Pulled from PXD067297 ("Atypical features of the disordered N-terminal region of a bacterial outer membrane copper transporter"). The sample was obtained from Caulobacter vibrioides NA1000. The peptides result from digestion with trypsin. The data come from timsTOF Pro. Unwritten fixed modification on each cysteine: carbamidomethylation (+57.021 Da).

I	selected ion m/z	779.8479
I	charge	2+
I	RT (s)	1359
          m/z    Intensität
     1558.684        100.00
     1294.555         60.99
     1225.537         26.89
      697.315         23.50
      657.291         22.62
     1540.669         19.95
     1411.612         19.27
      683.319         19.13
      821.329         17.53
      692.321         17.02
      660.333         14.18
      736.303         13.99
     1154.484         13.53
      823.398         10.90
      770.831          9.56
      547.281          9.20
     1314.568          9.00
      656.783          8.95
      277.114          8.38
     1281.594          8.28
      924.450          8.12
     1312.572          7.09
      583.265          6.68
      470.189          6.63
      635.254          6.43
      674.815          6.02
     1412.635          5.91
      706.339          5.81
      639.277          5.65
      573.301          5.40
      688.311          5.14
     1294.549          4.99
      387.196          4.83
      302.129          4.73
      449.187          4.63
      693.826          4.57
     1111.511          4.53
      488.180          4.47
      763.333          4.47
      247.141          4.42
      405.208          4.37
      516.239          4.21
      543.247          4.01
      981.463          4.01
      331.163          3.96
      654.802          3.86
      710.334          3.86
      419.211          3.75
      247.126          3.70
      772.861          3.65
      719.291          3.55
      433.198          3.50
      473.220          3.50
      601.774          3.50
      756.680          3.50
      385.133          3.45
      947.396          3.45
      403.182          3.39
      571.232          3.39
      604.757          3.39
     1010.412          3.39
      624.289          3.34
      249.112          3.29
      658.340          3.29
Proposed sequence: FEKPASYTGEDSVE - confident, 99%
Mods: none
Chemical formula: C68H99N15O27
Precursor mass error: -1.4 ppm
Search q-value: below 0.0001
From protein: tRNA modification GTPase MnmE (mnmE, B8GW34)
Precursor neutral mass: 1557.681 Da
Order not fixed by the main ion series: F1-E2, P4-A5
Peak labels:
247.13  y2
277.11  b2
387.20  b3-H2O
405.21  b3
449.19  y4
573.30  b5
604.76  b11-NH3^2+
635.25  y6
656.78  b12^2+
660.33  b6
697.32  b13-H2O^2+
736.30  y7
770.83  precursor-H2O^2+
823.40  b7
924.45  b8
981.46  b9
1154.48  y11
1225.54  b11
1294.56  b12-H2O
1312.57  b12
1411.61  b13
1558.68  precursor